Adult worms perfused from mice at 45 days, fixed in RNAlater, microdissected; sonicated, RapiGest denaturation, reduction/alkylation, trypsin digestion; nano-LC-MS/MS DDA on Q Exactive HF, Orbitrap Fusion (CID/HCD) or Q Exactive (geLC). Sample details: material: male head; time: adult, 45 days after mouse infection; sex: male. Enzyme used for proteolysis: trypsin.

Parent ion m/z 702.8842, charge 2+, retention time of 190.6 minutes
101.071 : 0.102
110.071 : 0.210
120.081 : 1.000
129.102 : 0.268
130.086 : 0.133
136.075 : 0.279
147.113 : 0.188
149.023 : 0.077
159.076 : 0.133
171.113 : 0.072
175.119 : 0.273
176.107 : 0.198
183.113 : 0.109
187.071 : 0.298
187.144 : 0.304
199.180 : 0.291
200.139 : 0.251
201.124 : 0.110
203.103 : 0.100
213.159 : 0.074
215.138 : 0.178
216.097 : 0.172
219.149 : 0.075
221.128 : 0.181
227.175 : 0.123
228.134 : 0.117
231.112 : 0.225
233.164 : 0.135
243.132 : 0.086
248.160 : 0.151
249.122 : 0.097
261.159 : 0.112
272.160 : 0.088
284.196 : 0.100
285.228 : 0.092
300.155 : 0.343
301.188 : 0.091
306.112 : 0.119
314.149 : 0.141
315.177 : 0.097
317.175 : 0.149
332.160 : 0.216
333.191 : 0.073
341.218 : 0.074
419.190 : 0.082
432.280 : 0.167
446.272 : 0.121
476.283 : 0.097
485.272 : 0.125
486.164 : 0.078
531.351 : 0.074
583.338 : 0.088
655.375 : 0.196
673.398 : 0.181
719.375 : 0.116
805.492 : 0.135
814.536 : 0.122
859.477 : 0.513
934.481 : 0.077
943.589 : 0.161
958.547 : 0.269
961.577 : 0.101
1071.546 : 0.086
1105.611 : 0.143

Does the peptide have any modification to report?
No, nothing to report.

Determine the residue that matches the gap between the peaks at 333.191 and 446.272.
The gap comes to 113.081. The residue that fits is leucine or isoleucine (L/I), residue mass 113.084.

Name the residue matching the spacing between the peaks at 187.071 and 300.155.
The separation is 113.084, consistent with leucine or isoleucine (L/I) at residue mass 113.084.

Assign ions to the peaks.
y1+ at 175.119 | y3+ at 333.191 | y4+ at 446.272 | y6+ at 673.398 | y7+ at 859.477 | y8+ at 958.547 | y9+ at 1105.611 | b2+ at 187.071 | b3+ at 300.155 | y3-H2O+ at 315.177 | a2+ at 159.076 | a3+ at 272.160 | int. NLL at 341.218 | Imm-F at 120.081

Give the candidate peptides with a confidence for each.
GELFVWNLLTGR
Chance of being right: 0.99

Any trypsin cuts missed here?
No missed cleavages.

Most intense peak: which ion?
Peak m/z 120.081 -> Imm-F: the immonium ion of phenylalanine.

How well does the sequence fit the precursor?
The theoretical m/z is 702.8853, which gives an error of -1.6 ppm.